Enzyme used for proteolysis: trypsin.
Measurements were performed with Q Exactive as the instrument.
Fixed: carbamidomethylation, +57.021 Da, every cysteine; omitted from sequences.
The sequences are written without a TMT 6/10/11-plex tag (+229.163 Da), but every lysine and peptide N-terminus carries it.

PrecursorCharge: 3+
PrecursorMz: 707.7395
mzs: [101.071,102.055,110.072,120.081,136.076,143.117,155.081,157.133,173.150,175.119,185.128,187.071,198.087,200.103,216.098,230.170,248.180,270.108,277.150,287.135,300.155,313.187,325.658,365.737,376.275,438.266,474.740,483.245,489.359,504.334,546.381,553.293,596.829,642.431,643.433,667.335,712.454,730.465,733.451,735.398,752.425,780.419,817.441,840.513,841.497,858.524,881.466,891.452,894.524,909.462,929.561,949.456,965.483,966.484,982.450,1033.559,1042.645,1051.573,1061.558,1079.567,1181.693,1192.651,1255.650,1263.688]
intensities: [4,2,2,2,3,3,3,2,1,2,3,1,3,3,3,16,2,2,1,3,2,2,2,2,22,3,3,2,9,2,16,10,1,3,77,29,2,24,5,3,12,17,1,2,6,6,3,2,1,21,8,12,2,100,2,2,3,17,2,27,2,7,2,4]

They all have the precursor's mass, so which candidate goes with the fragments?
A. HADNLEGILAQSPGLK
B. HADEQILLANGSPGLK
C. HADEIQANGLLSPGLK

Best fit: A

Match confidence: near certain, 99%
Identified fragments:
- b7, 966.484
- y4, 643.433
- b4, 667.335
- b8, 1079.567
- y5, 730.465
- y1, 376.275
- b6, 909.462
- a8, 1051.573
- b5, 780.419
- y3, 546.381
- tag ion, 230.170
- a5, 752.425
- b7-NH3, 949.456
- b3, 553.293
- y2, 489.359
- y7, 929.561
- b9, 1192.651
- y6, 858.524
- y6-NH3, 841.497
- imm. Q, 101.071
- b10, 1263.688
- internal PG, 155.081
- a6, 881.466
- b7-H2O++, 474.740
- internal LA, 185.128
- internal AQ, 200.103
- y8, 1042.645
- internal QS-H2O, 198.087
- b2, 438.266
- internal QS, 216.098
- internal AQS, 287.135
- internal LEG, 300.155
- imm. H, 110.072
- y6-H2O, 840.513
- b6-H2O, 891.452
- y5++, 365.737
- internal LA-CO, 157.133
- b4-NH3++, 325.658
- internal LAQ, 313.187
- b8-H2O, 1061.558
- imm. E, 102.055
- y5-H2O, 712.454
- internal AD, 187.071
- b3++, 277.150
- b9++, 596.829